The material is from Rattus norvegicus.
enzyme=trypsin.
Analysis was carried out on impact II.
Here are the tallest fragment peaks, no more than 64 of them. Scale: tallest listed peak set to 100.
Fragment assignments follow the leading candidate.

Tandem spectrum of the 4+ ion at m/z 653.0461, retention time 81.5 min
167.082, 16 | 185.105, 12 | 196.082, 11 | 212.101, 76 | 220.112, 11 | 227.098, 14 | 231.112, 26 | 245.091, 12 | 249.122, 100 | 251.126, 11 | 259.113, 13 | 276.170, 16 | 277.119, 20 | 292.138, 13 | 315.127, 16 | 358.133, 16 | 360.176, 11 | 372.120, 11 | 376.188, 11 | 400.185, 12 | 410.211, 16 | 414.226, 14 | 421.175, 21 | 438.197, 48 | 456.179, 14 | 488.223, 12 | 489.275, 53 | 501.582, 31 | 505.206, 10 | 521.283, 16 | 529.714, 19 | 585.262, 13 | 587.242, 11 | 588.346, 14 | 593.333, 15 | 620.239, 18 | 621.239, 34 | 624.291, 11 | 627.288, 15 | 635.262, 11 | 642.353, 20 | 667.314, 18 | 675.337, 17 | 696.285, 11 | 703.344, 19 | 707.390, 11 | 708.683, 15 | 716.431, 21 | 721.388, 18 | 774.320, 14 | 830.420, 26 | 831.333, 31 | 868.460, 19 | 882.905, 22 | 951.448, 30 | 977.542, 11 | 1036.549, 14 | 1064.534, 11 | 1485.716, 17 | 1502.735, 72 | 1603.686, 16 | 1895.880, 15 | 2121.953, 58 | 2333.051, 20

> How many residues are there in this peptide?
Its length is 22 residues.

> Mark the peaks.
593.333: y5, 707.390: y6 +N, 951.448: y8 +DE, 1064.534: y9 +L, 703.344: y12^2+ +GHF, 1502.735: y13 +P, 501.582: y13^3+, 882.905: y15^2+ +FD, 1895.880: y16 +M, 2121.953: y18 +PE, 2333.051: y20 +PN, 277.119: b2 +EF, 488.223: b4 +PN, 585.262: b5 +P, 410.211: y7-NH3^2+, 1485.716: y13-NH3, 259.113: b2-H2O, 696.285: b6-H2O, 249.122: a2, 292.138: internal PGH, 376.188: internal FLD, 438.197: internal PNPE, 505.206: internal PEMF, 620.239: internal PEMFD, 667.314: internal PGHFLD

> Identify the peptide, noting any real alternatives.
EFPNPEMFDPGHFLDENGNFKK - very strong, 99%

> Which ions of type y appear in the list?
y5, y6, y8, y9, y12, y13, y15, y16, y18 and y20.

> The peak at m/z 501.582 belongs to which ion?
m/z 501.582: y13^3+, the last 13 residues (PGHFLDENGNFKK), charge 3+.

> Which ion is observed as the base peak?
Peak at m/z 249.122, assigned a2: the first 2 residues (EF), charge 1+, minus CO.

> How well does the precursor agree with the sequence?
The expected m/z is 653.0496, making the error -5.4 ppm.